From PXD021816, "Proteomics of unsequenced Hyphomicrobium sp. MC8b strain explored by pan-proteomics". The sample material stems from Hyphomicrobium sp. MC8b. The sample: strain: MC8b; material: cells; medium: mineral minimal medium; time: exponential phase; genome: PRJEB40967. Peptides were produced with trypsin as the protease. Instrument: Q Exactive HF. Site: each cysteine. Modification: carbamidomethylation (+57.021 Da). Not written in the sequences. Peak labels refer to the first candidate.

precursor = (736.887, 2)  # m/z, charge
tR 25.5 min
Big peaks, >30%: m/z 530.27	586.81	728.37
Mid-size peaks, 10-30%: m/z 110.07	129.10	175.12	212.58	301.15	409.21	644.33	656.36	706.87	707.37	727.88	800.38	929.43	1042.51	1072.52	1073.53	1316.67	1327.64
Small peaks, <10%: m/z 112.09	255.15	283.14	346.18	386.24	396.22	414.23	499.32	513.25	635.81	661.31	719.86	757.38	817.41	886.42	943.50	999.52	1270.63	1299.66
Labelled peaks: y11 2+ (586.81) | parent-NH3 2+ (728.37) | y6 (530.27) | parent-H2O 2+ (727.88) | y9-NH3 (929.43) | y8-NH3 (800.38) | y8 2+ (409.21) | y1 (175.12) | y13-NH3 (1327.64) | b3 (301.15) | y12 2+ (644.33) | y10-NH3 (1042.51) | b6 (656.36) | b3-H2O (283.14) | a4 (386.24) | y8 (817.41) | b8 (943.50) | immonium R-NH3 (112.09) | y12-NH3 2+ (635.81) | y6-NH3 (513.25) | y12-NH3 (1270.63) | b4 (414.23) | b4-H2O (396.22) | y4 (346.18)
Top hit: KGDLLEMRPSGGGR
Estimated confidence: firm, 99%
Alternative assignments: none found
Modifications: none
Molecular formula: C60H105N21O20S
Matched intensity: 71%
Cleavages seen: 7 of 13
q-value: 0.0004
Measured neutral mass: 1471.759 Da